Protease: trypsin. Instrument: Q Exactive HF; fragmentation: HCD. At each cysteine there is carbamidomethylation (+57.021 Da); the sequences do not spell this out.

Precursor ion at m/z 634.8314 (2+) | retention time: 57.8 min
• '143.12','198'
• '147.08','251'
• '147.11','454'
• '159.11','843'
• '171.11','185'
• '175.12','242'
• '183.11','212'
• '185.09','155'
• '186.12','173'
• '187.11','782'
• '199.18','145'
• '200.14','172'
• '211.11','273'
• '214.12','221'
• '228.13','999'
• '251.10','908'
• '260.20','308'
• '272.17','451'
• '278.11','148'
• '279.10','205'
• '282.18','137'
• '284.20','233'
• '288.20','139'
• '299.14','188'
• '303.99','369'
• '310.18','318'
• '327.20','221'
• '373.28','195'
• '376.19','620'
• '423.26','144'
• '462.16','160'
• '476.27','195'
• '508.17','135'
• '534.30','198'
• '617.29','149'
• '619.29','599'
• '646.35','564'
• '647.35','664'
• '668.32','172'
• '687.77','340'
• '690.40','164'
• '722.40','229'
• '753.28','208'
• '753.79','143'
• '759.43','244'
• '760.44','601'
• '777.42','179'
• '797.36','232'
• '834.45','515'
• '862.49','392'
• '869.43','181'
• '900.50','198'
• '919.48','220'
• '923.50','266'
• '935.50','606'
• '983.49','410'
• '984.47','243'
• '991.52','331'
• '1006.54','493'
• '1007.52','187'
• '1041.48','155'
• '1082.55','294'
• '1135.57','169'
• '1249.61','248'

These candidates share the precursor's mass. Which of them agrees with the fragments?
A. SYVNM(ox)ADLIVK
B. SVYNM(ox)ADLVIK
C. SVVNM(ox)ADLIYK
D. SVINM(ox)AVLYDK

Option C: SVVNM(ox)ADLIYK. The b and y ions that match come to 3 for A, 5 for B, 8 for C and 4 for D.

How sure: secure, 99%
Peaks accounted for:
| m/z | ion |
|---|---|
| 147.11 | y1 |
| 310.18 | y2 |
| 423.26 | y3 |
| 722.40 | y6 |
| 869.43 | y7 |
| 983.49 | y8 |
| 1082.55 | y9 |
| 187.11 | b2 |
| 919.48 | y8-CH4SO |
| 159.11 | a2 |